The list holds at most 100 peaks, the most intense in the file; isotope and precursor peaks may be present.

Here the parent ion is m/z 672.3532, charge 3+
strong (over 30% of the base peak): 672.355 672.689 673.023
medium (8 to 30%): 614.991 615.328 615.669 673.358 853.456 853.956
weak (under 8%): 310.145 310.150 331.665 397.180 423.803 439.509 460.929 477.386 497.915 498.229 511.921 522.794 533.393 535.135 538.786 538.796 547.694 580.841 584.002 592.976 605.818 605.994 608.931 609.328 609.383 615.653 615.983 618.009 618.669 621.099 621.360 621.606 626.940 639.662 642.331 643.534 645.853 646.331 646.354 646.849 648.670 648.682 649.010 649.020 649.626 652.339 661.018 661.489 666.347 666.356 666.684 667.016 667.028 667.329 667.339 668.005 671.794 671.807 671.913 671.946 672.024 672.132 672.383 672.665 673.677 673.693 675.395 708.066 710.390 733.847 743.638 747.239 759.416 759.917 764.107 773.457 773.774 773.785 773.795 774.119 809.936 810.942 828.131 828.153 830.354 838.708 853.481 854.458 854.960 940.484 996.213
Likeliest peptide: ATHSTVQPPRPPPPVRDY
Conf.: high, 90%
PTMs: none
Formula: C90H139N27O26
Mass error: -0.3 ppm
Intensity explained: 66%
Backbone bonds with an ion: 6 of 17
Precursor neutral mass: 2014.038 Da
Order not fixed by the main ion series: A1-T2, V6-Q7, P8-R10, P11-Y18
Ions assigned: 310.15 -> b(3), 397.18 -> b(4), 498.23 -> b(5), 614.99 -> y(16)+++, 615.33 -> y(16)+++ M+1, 645.85 -> y(11)++, 646.35 -> y(11)++ M+1, 666.35 -> precursor-H2O+++, 666.68 -> precursor-H2O+++ M+1, 667.02 -> precursor-H2O+++ M+2, 672.36 -> precursor+++, 672.69 -> precursor+++ M+1, 673.02 -> precursor+++ M+2, 673.36 -> precursor+++ M+3, 759.42 -> y(13)++, 759.92 -> y(13)++ M+1, 809.94 -> y(14)++, 853.46 -> y(15)++, 853.96 -> y(15)++ M+1, 854.46 -> y(15)++ M+2, 854.96 -> y(15)++ M+3, 940.48 -> y(8)

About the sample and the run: Sampled organism(s): Mus musculus. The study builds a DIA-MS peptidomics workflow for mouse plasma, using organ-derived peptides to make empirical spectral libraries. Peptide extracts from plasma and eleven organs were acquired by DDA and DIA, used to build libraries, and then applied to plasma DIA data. Experimental condition: material: cerebellum; extract: endogenous peptide extract. No protease was used to prepare these peptides. Mass spectrometer: timsTOF HT.